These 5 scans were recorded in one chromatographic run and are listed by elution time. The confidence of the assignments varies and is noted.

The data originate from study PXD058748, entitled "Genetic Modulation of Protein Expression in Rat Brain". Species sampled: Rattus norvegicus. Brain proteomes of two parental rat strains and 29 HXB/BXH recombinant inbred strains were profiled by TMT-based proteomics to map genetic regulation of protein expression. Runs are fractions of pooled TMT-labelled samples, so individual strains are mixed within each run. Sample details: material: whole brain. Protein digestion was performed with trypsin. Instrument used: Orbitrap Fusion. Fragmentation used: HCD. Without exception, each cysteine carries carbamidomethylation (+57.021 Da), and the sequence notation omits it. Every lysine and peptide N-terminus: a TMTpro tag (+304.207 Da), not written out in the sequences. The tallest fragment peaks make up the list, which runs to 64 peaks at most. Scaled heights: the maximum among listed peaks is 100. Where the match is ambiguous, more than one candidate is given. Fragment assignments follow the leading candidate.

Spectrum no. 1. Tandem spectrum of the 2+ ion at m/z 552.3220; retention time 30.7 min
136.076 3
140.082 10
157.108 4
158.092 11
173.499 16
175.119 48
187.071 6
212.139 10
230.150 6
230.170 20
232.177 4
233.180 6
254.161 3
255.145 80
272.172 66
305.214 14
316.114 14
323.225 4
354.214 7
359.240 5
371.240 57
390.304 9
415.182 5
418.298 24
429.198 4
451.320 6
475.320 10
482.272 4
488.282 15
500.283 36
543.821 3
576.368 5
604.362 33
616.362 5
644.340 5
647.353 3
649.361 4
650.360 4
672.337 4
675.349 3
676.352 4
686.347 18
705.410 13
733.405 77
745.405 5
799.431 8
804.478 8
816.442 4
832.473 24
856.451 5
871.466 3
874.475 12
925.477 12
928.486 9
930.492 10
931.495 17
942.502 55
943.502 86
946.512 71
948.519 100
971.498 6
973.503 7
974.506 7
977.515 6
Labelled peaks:
| m/z | ion |
|---|---|
| 175.119 | y1 +R |
| 272.172 | y2 +P |
| 500.283 | y4 +ID |
| 686.347 | y6 +GE |
| 418.298 | b1 +L |
| 475.320 | b2 +G |
| 604.362 | b3 +E |
| 832.473 | b5 +ID |
| 157.108 | y1-H2O |
| 158.092 | y1-NH3 |
| 254.161 | y2-H2O |
| 255.145 | y2-NH3 |
| 482.272 | y4-H2O |
| 390.304 | a1 |
| 576.368 | a3 |
| 804.478 | a5 |
| 415.182 | internal GEID |
| 305.214 | cleaved tag |
Hits:
1. LGEIDPR | 45%
2. anything else | 55%
Neutral mass: 1102.629 Da

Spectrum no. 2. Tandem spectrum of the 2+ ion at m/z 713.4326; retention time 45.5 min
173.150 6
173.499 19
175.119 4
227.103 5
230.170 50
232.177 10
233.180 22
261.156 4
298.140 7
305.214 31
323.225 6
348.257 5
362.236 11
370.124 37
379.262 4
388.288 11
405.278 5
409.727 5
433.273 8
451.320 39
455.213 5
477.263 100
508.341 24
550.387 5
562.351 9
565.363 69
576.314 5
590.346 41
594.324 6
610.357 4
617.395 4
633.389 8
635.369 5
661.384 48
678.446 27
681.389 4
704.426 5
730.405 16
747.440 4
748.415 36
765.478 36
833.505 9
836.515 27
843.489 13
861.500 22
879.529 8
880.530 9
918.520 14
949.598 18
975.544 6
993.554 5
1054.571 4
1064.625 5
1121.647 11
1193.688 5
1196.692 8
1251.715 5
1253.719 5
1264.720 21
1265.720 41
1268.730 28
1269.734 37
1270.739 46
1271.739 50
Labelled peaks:
| m/z | ion |
|---|---|
| 451.320 | y1 +K |
| 508.341 | y2 +G |
| 565.363 | y3 +G |
| 678.446 | y4 +L |
| 765.478 | y5 +S |
| 836.515 | y6 +A |
| 949.598 | y7 +I |
| 1064.625 | y8 +D |
| 362.236 | b1 +G |
| 477.263 | b2 +D |
| 590.346 | b3 +I |
| 661.384 | b4 +A |
| 748.415 | b5 +S |
| 861.500 | b6 +L |
| 918.520 | b7 +G |
| 975.544 | b8 +G |
| 730.405 | b5-H2O |
| 843.489 | b6-H2O |
| 562.351 | a3 |
| 633.389 | a4 |
| 833.505 | a6 |
| 704.426 | precursor-H2O++ |
| 305.214 | cleaved tag |
Hits:
1. GDIASLGGK | 99%
Mods: only the fixed ones
Intensity explained: 53%
Bonds covered: 8 of 8
Protein: Protein canopy homolog 3 (Cnpy3, G3V828)
Neutral mass: 1424.851 Da

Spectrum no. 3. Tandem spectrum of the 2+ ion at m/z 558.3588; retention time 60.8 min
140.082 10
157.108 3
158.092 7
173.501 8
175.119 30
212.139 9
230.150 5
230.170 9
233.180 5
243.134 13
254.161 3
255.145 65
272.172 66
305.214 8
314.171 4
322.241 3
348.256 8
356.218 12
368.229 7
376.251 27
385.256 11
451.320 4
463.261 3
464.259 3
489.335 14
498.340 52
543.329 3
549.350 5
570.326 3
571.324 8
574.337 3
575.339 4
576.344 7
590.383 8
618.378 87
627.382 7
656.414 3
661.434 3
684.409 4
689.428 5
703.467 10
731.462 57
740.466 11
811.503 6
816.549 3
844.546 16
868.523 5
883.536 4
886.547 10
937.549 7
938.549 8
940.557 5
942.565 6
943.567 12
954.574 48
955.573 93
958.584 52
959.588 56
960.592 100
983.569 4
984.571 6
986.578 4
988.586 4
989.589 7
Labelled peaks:
| m/z | ion |
|---|---|
| 175.119 | y1 +R |
| 272.172 | y2 +P |
| 385.256 | y3 +I |
| 498.340 | y4 +I |
| 627.382 | y5 +E |
| 740.466 | y6 +L |
| 376.251 | b1 +A |
| 489.335 | b2 +L |
| 618.378 | b3 +E |
| 731.462 | b4 +I |
| 844.546 | b5 +I |
| 157.108 | y1-H2O |
| 158.092 | y1-NH3 |
| 254.161 | y2-H2O |
| 255.145 | y2-NH3 |
| 368.229 | y3-NH3 |
| 348.256 | a1 |
| 590.383 | a3 |
| 703.467 | a4 |
| 816.549 | a5 |
| 549.350 | precursor-H2O++ |
| 243.134 | internal LE |
| 356.218 | internal LEI |
| 305.214 | cleaved tag |
Hits:
1. ALEIIPR | 90%
Mods: only the fixed ones
Intensity explained: 49%
Bonds covered: 6 of 6
Protein: T-complex protein 1 subunit eta (Cct7, A0A8I6AR12)
Neutral mass: 1114.703 Da

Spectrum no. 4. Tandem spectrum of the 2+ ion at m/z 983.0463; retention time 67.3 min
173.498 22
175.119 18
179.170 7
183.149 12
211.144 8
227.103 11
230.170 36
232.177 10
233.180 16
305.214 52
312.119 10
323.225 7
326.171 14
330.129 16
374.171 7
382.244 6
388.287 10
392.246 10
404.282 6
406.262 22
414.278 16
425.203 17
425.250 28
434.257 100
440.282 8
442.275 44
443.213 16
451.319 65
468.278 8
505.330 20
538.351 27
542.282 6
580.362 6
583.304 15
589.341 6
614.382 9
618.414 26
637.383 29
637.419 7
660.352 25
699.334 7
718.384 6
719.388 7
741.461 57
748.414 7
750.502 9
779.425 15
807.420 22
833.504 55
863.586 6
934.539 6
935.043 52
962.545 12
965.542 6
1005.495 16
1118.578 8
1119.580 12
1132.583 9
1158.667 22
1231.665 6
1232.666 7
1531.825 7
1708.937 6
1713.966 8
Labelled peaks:
| m/z | ion |
|---|---|
| 451.319 | y1 +K |
| 580.362 | y2 +E |
| 637.383 | y3 +G |
| 833.504 | y5 +PV |
| 962.545 | y6 +E |
| 1158.667 | y8 +PV |
| 1531.825 | y11 +PEF |
| 434.257 | b1 +E |
| 660.352 | b3 +PE |
| 807.420 | b4 +F |
| 1132.583 | b7 +PVE |
| 406.262 | a1 |
| 779.425 | a4 |
| 326.171 | internal PVE |
| 374.171 | internal PEF |
| 699.334 | internal PEFPVE |
| 305.214 | cleaved tag |
Hits:
1. EPEFPVEPVGEK | 99%
Mods: only the fixed ones
Intensity explained: 41%
Bonds covered: 8 of 11
Protein: Rho-associated protein kinase 2 (Rock2, Q62868)
Neutral mass: 1964.078 Da

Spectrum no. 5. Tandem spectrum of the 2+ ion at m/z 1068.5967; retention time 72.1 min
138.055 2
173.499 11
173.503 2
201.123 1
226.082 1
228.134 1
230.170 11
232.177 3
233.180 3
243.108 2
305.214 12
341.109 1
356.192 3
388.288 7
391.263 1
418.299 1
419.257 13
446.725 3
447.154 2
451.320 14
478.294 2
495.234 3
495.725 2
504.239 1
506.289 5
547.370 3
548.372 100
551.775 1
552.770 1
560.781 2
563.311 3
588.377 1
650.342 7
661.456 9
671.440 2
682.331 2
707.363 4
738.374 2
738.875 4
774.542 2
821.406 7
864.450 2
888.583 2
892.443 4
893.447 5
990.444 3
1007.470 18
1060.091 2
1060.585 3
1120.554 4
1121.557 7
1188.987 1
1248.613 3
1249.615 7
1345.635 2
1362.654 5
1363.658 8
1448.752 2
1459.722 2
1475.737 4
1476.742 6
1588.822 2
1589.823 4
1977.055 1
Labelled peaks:
| m/z | ion |
|---|---|
| 451.320 | y1 +K |
| 548.372 | y2 +P |
| 661.456 | y3 +L |
| 774.542 | y4 +L |
| 888.583 | y5 +N |
| 419.257 | b1 +N |
| 506.289 | b2 +S |
| 563.311 | b3 +G |
| 650.342 | b4 +S |
| 707.363 | b5 +G |
| 821.406 | b6 +N |
| 892.443 | b7 +A |
| 1007.470 | b8 +D |
| 1120.554 | b9 +L |
| 1248.613 | b10 +Q |
| 1362.654 | b11 +N |
| 1475.737 | b12 +L |
| 1588.822 | b13 +L |
| 990.444 | b8-NH3 |
| 1345.635 | b11-NH3 |
| 391.263 | a1 |
| 478.294 | a2 |
| 864.450 | a7 |
| 1060.091 | precursor-NH3++ |
| 228.134 | internal NL |
| 243.108 | internal QN |
| 356.192 | internal LQN |
| 305.214 | cleaved tag |
| 893.447 | b7 M+1 |
| 1060.585 | precursor-NH3++ M+1 |
| 1363.658 | b11 M+1 |
| 1476.742 | b12 M+1 |
Hits:
1. NSGSGNADLQNLLPK | 99%
Mods: only the fixed ones
Intensity explained: 73%
Bonds covered: 14 of 14
Protein: Triple functional domain protein (Trio, F1M0Z1)
Neutral mass: 2135.179 Da